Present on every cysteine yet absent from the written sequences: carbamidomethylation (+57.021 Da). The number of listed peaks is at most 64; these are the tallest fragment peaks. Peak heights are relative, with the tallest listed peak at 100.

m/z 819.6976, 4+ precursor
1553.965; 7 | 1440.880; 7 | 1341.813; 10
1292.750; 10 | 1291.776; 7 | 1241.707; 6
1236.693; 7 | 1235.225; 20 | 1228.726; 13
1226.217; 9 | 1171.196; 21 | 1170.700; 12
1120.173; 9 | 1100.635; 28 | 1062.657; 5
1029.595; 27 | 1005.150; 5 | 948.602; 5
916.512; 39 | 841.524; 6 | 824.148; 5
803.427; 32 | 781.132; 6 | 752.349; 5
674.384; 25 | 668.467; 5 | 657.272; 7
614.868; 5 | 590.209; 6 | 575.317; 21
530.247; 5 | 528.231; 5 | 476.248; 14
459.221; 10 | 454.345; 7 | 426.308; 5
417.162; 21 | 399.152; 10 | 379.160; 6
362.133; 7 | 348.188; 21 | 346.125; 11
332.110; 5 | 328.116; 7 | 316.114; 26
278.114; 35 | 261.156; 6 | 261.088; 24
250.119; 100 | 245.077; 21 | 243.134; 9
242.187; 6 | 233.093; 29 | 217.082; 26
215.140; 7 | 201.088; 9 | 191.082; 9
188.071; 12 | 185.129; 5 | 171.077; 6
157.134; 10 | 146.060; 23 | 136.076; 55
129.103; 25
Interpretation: NYTDEAIETDDLTIKLVIKALLEVVQSGGK (0.99)
Elemental formula: C145H243N35O50
Precursor error: +2.0 ppm
Backbone bonds with an ion: 21 of 29
Peak assignments:
1553.965; 7 <y15> | 1440.880; 7 <y14> | 1341.813; 10 <y13>
1292.750; 10 <n/a> | 1291.776; 7 <n/a> | 1241.707; 6 <n/a>
1236.693; 7 <n/a> | 1235.225; 20 <y23(2+)> | 1228.726; 13 <y12>
1226.217; 9 <y23-18(2+)> | 1171.196; 21 <y22(2+)+i> | 1170.700; 12 <y22(2+)>
1120.173; 9 <y21(2+)> | 1100.635; 28 <y11> | 1062.657; 5 <y20(2+)>
1029.595; 27 <y10> | 1005.150; 5 <y19(2+)> | 948.602; 5 <y18(2+)>
916.512; 39 <y9> | 841.524; 6 <n/a> | 824.148; 5 <n/a>
803.427; 32 <y8> | 781.132; 6 <n/a> | 752.349; 5 <n/a>
674.384; 25 <y7> | 668.467; 5 <n/a> | 657.272; 7 <n/a>
614.868; 5 <y12(2+)> | 590.209; 6 <n/a> | 575.317; 21 <y6>
530.247; 5 <n/a> | 528.231; 5 <n/a> | 476.248; 14 <y5>
459.221; 10 <y5-17> | 454.345; 7 <n/a> | 426.308; 5 <internal IKAL>
417.162; 21 <internal TDEA> | 399.152; 10 <n/a> | 379.160; 6 <b3>
362.133; 7 <b3-17> | 348.188; 21 <y4> | 346.125; 11 <internal TDE>
332.110; 5 <internal TDD> | 328.116; 7 <internal TDE-18> | 316.114; 26 <internal DEA>
278.114; 35 <b2> | 261.156; 6 <y3> | 261.088; 24 <b2-17>
250.119; 100 <a2> | 245.077; 21 <internal DE> | 243.134; 9 <internal IE>
242.187; 6 <internal IK> | 233.093; 29 <n/a> | 217.082; 26 <internal TD>
215.140; 7 <internal LT> | 201.088; 9 <internal EA> | 191.082; 9 <n/a>
188.071; 12 <n/a> | 185.129; 5 <internal AI> | 171.077; 6 <n/a>
157.134; 10 <internal AI-28> | 146.060; 23 <n/a> | 136.076; 55 <immonium Y>
129.103; 25 <y1-18>

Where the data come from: Origin (species): Homo sapiens. Proteolysis was carried out with trypsin. Precursor fragmentation: HCD.